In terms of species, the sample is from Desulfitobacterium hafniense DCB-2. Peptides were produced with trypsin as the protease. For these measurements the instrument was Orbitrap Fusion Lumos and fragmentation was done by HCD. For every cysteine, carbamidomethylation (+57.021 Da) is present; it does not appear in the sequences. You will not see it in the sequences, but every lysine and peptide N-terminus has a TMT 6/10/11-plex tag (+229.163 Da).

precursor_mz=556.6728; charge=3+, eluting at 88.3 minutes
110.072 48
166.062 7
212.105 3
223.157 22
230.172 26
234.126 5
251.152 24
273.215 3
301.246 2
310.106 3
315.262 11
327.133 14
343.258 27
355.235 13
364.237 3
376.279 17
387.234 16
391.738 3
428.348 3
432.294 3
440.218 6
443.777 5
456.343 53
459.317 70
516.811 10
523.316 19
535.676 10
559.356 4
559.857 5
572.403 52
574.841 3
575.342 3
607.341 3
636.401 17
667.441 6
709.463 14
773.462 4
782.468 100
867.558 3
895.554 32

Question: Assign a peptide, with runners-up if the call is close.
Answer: ILPNDIHIM[Oxidation]K, very strong, 99%

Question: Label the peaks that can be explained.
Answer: 110.072: imm. H; 212.105: int PN; 223.157: int IH-28; 230.172: intact tag; 251.152: int IH; 315.262: a1; 327.133: int PND; 343.258: b1; 355.235: y4-64(2+); 364.237: int IHI; 376.279: y1; 387.234: y4(2+); 428.348: a2; 440.218: int LPND; 443.777: y5(2+); 456.343: b2; 459.317: y2-64; 516.811: b7(2+); 523.316: y2; 572.403: y3-64; 636.401: y3; 667.441: b4; 709.463: y4-64; 773.462: y4; 782.468: b5; 867.558: a6; 895.554: b6

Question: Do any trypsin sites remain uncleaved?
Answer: No missed sites.

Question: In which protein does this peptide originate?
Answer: Spermidine/putrescine import ATP-binding protein PotA (potA, Q24XJ2), residues 334 to 343.

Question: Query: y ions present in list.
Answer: y1, y2, y3, y4 and y5.

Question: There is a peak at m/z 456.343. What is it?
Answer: The signal at m/z 456.343 corresponds to b2, namely the first 2 residues (IL), charge 1+.